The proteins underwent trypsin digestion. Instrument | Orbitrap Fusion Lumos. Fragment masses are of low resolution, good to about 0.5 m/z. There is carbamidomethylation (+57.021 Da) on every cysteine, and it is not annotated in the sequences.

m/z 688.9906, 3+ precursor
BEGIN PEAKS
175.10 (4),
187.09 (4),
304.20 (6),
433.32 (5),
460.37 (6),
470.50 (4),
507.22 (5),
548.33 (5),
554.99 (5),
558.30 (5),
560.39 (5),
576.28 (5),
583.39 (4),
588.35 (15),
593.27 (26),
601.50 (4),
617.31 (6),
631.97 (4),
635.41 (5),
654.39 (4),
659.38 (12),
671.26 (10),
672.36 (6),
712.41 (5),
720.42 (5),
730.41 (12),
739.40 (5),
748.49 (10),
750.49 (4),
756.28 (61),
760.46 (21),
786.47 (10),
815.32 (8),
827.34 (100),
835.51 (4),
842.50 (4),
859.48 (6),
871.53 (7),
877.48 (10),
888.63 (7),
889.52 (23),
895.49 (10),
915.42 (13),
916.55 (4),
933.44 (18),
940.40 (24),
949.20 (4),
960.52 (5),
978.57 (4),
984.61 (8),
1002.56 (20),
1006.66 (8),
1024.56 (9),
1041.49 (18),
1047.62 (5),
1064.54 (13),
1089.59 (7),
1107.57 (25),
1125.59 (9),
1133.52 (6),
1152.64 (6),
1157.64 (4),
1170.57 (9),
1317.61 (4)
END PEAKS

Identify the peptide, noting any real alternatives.
1) FGTLESLFETIAYCEER: 99%

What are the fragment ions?
827.34 y6+, 756.28 y5+, 593.27 y4+, 1107.57 b10-H2O+, 940.40 y7+, 1041.49 y8+, 730.41 b7-H2O+, 659.38 y10++, 877.48 b8-H2O+, 895.49 b8+, 748.49 b7+, 1024.56 b9+, 1125.59 b10+, 1170.57 y9+, 871.53 y14-H2O++, 617.31 b6-H2O+, 304.20 y2+, 635.41 b6+, 548.33 b5+, 433.32 y3+, 576.28 y4-NH3+, 720.42 a7+, 1317.61 y10+, 175.10 y1+, 750.49 y12-H2O++, 187.09 b2-H2O+

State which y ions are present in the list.
y1, y2, y3, y4, y5, y6, y7, y8, y9 and y10.

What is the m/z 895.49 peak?
Peak m/z 895.49 -> b8+: the first 8 residues (FGTLESLF), charge 1+.

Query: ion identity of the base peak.
The ion y6+ accounts for m/z 827.34: the last 6 residues (AYCEER), charge 1+.

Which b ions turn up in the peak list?
b5, b6, b7, b8, b9 and b10.